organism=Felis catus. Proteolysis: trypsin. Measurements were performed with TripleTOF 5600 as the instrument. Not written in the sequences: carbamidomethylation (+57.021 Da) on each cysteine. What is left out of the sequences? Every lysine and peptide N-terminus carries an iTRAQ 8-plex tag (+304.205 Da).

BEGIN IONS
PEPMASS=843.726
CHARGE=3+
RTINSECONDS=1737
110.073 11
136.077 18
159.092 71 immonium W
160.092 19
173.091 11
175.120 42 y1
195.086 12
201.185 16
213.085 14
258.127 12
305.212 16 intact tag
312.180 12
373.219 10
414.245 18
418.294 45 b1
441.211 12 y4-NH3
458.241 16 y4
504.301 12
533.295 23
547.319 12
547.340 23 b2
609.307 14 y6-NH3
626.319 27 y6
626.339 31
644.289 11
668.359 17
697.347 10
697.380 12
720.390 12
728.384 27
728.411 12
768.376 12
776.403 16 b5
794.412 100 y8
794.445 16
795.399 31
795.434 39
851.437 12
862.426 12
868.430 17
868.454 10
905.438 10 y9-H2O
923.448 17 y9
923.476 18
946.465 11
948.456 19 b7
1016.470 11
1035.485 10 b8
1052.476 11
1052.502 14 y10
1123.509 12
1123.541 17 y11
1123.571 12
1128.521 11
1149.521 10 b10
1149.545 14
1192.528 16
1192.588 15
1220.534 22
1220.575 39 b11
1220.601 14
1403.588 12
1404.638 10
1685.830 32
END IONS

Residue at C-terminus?
Residue: arginine (R).

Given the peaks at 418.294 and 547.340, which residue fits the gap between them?
Observed 129.046, residue mass 129.043, matched to glutamate (E).

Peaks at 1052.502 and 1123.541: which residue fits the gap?
Between the peaks lies a gap of 71.039, matching alanine (A), for which the residue mass is 71.037.

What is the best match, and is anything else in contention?
LEGGDGDSGGAWAEEPAPAGPER (prob. 0.99)

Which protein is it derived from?
Active breakpoint cluster region-related protein (ABR, A0ABI8ANQ3), residues 75 to 97.